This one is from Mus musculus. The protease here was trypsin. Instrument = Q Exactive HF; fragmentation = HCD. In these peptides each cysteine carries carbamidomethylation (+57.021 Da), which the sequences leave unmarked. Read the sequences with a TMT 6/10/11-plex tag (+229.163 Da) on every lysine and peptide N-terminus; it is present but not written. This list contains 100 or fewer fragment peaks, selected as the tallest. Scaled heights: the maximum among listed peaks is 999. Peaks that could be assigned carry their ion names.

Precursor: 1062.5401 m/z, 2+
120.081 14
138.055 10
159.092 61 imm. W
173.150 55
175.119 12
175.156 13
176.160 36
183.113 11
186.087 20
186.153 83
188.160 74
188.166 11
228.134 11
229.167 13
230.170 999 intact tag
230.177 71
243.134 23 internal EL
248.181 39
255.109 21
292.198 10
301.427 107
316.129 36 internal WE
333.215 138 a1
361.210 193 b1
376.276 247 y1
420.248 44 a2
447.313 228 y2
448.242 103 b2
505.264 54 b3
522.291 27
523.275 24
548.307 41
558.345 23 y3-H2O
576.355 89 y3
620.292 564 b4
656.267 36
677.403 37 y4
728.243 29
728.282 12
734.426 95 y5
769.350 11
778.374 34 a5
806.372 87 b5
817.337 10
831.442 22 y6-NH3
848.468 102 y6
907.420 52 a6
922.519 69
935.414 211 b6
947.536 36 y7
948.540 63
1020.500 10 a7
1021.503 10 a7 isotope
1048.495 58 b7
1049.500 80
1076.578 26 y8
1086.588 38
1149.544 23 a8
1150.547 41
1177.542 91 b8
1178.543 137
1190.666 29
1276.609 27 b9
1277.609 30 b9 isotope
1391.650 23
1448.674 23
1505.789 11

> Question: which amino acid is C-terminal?
K, that is, lysine.

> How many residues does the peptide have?
Its length is 15 residues.

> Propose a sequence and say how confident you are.
MSGDWELEVNGTEAK, probability 99%